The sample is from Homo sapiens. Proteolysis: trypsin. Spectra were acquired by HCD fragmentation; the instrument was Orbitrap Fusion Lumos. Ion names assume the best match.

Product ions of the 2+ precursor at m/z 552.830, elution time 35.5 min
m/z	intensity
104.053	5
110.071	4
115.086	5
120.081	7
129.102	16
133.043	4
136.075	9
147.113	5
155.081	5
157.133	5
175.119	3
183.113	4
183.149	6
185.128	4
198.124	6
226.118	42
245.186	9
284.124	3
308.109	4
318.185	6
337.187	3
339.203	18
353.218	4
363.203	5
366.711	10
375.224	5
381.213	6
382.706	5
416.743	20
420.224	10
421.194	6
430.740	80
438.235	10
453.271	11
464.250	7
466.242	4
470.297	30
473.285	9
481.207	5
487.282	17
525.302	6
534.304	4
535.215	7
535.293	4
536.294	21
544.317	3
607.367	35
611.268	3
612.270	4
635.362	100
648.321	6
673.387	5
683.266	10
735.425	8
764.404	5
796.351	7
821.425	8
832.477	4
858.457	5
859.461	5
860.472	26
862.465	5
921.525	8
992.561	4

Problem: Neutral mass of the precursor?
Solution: The calculation (m/z − 1.00728) × 2 returns 1103.645 Da.

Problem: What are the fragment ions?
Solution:
mz,ion
110.071,imm H
198.124,internal PQ-28
226.118,internal PQ
245.186,y2
318.185,b5(2+)
339.203,internal PQL
366.711,b6(2+)
430.740,b7(2+)
453.271,y4-17
470.297,y4
487.282,b8(2+)
536.294,b4
544.317,p-17(2+)
607.367,a5
635.362,b5
832.477,a7
860.472,b7

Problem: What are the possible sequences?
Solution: IREHVPQLL - good

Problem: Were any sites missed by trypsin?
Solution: Yes; the enzyme missed 1, after R2.

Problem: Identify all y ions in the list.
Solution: y2 and y4.

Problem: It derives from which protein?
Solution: Collagen alpha-3(VI) chain (COL6A3, P12111), residues 739 to 747.